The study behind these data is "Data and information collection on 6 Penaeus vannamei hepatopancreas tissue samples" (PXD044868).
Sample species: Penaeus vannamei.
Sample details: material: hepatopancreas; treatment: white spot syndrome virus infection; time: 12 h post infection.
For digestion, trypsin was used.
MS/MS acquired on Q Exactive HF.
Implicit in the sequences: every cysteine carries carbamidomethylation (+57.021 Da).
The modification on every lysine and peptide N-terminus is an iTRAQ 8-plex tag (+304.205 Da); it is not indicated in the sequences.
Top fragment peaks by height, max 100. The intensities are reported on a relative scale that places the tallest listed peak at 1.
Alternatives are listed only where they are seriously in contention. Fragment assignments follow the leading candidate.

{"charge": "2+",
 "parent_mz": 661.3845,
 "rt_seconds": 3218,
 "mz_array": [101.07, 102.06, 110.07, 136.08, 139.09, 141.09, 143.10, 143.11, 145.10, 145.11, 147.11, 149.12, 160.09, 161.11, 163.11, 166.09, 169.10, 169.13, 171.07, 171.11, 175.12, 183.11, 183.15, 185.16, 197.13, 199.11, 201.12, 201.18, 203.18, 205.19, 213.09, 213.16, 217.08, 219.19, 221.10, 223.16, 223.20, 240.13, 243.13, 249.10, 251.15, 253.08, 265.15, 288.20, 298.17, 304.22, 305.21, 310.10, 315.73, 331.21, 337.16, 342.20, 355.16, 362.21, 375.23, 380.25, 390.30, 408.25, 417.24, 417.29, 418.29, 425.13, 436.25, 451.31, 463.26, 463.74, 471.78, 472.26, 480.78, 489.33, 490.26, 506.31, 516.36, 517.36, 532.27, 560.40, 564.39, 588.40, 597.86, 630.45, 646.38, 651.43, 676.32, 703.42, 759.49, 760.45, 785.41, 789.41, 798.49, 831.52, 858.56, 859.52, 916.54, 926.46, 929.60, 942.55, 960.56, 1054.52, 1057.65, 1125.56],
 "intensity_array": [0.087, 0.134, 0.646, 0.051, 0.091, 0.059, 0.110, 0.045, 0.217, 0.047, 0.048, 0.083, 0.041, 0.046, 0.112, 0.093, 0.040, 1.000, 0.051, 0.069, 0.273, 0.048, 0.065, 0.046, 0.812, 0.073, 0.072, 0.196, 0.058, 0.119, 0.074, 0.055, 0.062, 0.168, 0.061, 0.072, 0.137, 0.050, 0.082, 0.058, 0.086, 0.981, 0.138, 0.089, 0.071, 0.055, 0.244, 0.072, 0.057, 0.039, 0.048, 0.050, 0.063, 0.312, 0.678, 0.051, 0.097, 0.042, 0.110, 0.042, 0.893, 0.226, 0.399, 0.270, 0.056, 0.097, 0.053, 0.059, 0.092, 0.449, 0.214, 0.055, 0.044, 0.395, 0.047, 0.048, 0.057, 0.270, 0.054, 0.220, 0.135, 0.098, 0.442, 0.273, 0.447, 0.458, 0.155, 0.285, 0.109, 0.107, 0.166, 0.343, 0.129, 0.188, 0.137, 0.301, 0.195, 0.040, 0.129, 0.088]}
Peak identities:
* 166.09 = y1
* 265.15 = y2
* 298.17 = internal VTP
* 362.21 = y3
* 390.30 = a1
* 418.29 = b1
* 463.26 = y4
* 489.33 = b2
* 560.40 = a3
* 588.40 = b3
* 703.42 = b4
* 760.45 = b5
* 831.52 = a6
* 859.52 = b6
* 942.55 = b7-H2O
* 960.56 = b7
Sequence: IAVDGVTPVF
How sure: 99%
Modified residues: only the fixed ones | Matched intensity: 24% | Backbone bonds with an ion: 9 of 9 | Measured neutral mass: 1320.754 Da | Termini: one end was not made by the enzyme